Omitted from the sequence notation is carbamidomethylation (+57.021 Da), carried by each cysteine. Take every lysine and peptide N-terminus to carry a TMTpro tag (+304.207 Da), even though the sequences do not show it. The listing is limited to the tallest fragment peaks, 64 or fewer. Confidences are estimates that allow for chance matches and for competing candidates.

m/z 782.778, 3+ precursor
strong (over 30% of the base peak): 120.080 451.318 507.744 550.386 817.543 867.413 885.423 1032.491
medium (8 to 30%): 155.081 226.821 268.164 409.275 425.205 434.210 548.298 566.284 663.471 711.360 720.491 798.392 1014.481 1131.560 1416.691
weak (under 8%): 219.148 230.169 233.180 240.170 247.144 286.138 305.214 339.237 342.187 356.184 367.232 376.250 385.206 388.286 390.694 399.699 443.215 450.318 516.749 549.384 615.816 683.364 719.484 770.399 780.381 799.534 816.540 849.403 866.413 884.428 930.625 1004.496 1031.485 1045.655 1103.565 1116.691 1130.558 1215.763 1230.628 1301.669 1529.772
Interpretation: AGDYSSFVVADIPGLVK [99%]
Elemental formula: C96[13C]14H174N20[15N]4O31
Matched intensity: 76%
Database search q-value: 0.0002
Protein: GTPase Obg (obg, Q6MGS5)
Protein positions: 201-217
Taxon: Bdellovibrio bacteriovorus
Neutral mass: 2345.312 Da
Fragment assignments: immonium F = 120.08, internal-PG = 155.08, internal-FV-CO = 219.15, internal-FV = 247.14, internal-IPG = 268.16, internal-VAD = 286.14, intact tag = 305.21, internal-PGLV = 367.23, b1+ = 376.25, internal-VVAD = 385.21, y5++ = 409.28, y1+ = 451.32, b3+ = 548.30, y2+ = 550.39, y3+ = 663.47, a4+ = 683.36, b4+ = 711.36, y4+ = 720.49, a5+ = 770.40, b5-H2O+ = 780.38, b5+ = 798.39, y5+ = 817.54, b6-H2O+ = 867.41, b6+ = 885.42, y6+ = 930.63, a7+ = 1004.50, b7-H2O+ = 1014.48, b7+ = 1032.49, y7+ = 1045.66, a8+ = 1103.57, y8+ = 1116.69, b8+ = 1131.56, y9+ = 1215.76, b9+ = 1230.63, b10+ = 1301.67, b11+ = 1416.69, b12+ = 1529.77

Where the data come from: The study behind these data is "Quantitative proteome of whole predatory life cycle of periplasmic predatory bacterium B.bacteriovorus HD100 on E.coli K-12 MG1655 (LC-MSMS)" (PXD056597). Species of origin: Bdellovibrio bacteriovorus HD100. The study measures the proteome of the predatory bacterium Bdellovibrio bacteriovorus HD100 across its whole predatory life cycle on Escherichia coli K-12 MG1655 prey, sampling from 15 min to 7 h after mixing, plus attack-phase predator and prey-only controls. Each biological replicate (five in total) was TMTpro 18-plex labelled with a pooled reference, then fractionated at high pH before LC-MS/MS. Sample details: strain: HD100 and K-12 MG1655; material: cell pellet; genotype: wild type; medium: Ca/HEPES buffer. The peptides result from digestion with trypsin. Analysis was carried out on Orbitrap Fusion Lumos.